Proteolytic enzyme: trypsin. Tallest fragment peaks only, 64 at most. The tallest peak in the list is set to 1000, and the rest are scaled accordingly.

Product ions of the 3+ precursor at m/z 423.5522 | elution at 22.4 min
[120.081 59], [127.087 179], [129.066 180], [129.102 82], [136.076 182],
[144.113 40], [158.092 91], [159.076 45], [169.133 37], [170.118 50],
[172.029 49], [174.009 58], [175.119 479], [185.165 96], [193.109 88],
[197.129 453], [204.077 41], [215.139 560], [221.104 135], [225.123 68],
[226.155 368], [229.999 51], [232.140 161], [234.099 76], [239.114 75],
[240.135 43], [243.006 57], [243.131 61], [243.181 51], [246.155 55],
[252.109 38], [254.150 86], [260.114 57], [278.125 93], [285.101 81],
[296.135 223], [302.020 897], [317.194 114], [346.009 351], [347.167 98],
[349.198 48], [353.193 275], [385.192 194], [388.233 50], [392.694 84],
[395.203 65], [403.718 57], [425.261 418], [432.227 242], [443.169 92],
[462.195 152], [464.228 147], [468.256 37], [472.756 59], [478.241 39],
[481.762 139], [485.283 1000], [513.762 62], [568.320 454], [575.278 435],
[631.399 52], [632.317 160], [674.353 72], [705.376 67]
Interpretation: EIVGTHM[Oxidation]PAAAR
Match confidence: near certain, 99%
Modified residues: oxidation on M7 | Molecular formula: C53H89N17O17S | Precursor mass error: +0.4 ppm | Explained intensity: 46% | Bond coverage: 9 of 11 | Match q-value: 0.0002 | Protein match: Cinnamyl-alcohol dehydrogenase family/CAD family (PTSG_01107, F2U0U2) | Location: 322-333 | Organism: Salpingoeca rosetta | Measured neutral mass: 1267.635 Da
Explained peaks: y1 (175.119); y2 (246.155); y3 (317.194); y4 (388.233); y5 (485.283); y6 (632.317); y7^2 (385.192); y9^2 (464.228); y10^2 (513.762); b2 (243.131); y1-NH3 (158.092); y5-NH3 (468.256); y6-CH4SO (568.320); y7-CH4SO (705.376); y7-CH4SO^2 (353.193); y9-CH4SO^2 (432.227); y10-CH4SO^2 (481.762); b2-H2O (225.123); a2 (215.139); int(PAA) (240.135); int(GTH-H2O) (278.125); int(GTH) (296.135); int(VGTH) (395.203); int(GTHM[Oxidation]) (443.169)